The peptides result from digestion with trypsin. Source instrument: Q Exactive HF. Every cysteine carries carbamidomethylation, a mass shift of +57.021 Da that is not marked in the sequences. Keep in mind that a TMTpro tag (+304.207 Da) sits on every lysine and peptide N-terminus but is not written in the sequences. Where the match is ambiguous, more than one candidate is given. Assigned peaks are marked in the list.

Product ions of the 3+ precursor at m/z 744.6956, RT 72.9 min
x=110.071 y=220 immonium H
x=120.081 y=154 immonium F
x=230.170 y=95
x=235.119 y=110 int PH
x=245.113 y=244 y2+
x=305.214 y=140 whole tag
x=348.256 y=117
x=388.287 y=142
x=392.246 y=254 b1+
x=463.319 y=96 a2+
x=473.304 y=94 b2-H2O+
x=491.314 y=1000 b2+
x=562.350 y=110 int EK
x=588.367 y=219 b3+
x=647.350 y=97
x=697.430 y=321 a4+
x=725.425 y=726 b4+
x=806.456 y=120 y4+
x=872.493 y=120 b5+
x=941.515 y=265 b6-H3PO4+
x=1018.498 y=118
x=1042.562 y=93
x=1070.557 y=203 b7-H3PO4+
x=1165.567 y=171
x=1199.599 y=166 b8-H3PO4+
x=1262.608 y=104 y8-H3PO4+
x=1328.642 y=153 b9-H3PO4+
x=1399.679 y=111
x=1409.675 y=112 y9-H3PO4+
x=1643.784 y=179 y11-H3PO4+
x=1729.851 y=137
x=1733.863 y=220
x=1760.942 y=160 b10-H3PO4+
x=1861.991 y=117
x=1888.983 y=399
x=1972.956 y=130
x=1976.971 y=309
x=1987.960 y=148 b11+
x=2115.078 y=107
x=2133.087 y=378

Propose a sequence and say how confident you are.
SVPHFS[Phospho]EEEKEPE (confidence 0.99)